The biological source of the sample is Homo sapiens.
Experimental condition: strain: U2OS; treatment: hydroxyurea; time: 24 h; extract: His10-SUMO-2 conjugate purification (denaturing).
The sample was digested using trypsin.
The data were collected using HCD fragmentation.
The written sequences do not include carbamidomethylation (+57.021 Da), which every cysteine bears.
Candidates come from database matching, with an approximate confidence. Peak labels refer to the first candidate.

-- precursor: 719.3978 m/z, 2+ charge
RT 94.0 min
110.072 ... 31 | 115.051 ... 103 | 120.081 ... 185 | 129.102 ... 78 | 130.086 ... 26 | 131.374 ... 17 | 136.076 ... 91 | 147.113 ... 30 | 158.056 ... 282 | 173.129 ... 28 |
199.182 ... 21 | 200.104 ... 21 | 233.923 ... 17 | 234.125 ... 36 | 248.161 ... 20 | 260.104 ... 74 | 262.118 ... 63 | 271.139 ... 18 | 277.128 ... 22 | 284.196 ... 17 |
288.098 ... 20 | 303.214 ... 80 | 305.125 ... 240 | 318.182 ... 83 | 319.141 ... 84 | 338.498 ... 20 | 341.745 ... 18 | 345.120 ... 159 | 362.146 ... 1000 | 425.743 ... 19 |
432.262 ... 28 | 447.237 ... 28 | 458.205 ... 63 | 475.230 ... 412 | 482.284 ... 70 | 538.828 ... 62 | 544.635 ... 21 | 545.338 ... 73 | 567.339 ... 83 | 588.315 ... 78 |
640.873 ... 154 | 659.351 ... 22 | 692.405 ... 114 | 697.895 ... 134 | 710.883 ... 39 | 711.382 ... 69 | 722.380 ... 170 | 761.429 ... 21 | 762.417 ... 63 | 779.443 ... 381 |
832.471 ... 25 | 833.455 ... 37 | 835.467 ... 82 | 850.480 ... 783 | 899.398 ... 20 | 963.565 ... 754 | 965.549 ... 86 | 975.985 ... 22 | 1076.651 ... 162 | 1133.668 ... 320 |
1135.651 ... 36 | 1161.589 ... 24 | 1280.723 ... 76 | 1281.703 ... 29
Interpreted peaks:
m/z 147.113: y1
m/z 303.214: y2
m/z 432.262: y3
m/z 545.338: y4
m/z 692.405: y5
m/z 779.443: y6
m/z 850.480: y7
m/z 425.743: y7++
m/z 963.565: y8
m/z 482.284: y8++
m/z 1076.651: y9
m/z 538.828: y9++
m/z 1133.668: y10
m/z 567.339: y10++
m/z 640.873: y11++
m/z 158.056: b1
m/z 305.125: b2
m/z 362.146: b3
m/z 475.230: b4
m/z 588.315: b5
m/z 659.351: b6
m/z 129.102: y1-H2O
m/z 130.086: y1-NH3
m/z 761.429: y6-H2O
m/z 762.417: y6-NH3
m/z 832.471: y7-H2O
m/z 833.455: y7-NH3
m/z 288.098: b2-NH3
m/z 345.120: b3-NH3
m/z 458.205: b4-NH3
m/z 277.128: a2
m/z 447.237: a4
m/z 710.883: precursor-NH3++
m/z 284.196: internal GLI
m/z 318.182: internal FGL
m/z 120.081: F immonium
Proposed peptide: (+43.01)-NFGLIASFLERK
Chance of being right: 99%
Mods: carbamylation on the N-terminus
Chemical formula: C66H104N18O18
Precursor mass error: +2.4 ppm
Cleavages seen: 11 of 11
Source protein: Nuclear receptor corepressor 2 (NCOR2, Q9Y618)
Position in protein: 450-461
Taxon: Homo sapiens
Precursor neutral mass: 1436.781 Da